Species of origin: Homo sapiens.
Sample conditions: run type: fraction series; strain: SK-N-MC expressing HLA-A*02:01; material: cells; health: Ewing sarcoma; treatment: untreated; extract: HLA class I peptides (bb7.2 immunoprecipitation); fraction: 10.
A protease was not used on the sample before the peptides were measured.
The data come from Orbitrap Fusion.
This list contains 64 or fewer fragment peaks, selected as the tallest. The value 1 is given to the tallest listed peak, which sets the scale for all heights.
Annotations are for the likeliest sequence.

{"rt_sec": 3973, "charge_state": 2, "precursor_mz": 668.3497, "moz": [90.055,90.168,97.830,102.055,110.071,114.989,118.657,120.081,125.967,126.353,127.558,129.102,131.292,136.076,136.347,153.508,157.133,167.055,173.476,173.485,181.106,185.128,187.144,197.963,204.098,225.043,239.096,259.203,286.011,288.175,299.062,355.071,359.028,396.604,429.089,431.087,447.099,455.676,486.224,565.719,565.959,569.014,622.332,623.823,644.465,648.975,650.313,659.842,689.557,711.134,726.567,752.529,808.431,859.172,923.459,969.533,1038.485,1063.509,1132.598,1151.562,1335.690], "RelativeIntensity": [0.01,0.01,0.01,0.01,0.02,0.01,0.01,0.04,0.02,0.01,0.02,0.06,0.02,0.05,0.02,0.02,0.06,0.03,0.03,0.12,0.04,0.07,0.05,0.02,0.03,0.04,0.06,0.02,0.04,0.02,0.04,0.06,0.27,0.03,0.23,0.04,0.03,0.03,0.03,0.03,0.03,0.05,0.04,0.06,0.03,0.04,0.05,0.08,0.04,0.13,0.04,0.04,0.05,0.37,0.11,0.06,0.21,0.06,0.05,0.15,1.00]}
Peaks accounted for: y1 +A = 90.055 | y2 +N = 204.098 | y5 +RVY = 622.332 | y7 +SV = 808.431 | y8 +D = 923.459 | y9 +D = 1038.485 | y10 +L = 1151.562 | b2 +AL = 185.128 | b9 = 969.533 | b10 +Y = 1132.598 | b11²⁺ +N = 623.823 | a2 = 157.133 | prec-NH3²⁺ = 659.842 | prec = 1335.690 | Y immonium = 136.076
Best candidate: ALLDDSVRVYNA
Posterior probability: 99%
PTMs: none
Formula: C58H94N16O20
Monoisotopic mass: 1334.6830 Da
Error: +1.4 ppm
Matched intensity: 46%
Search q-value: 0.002
Neutral mass: 1334.685 Da
Order not shown by the fragments: A1-L2, S6-V7, R8-V9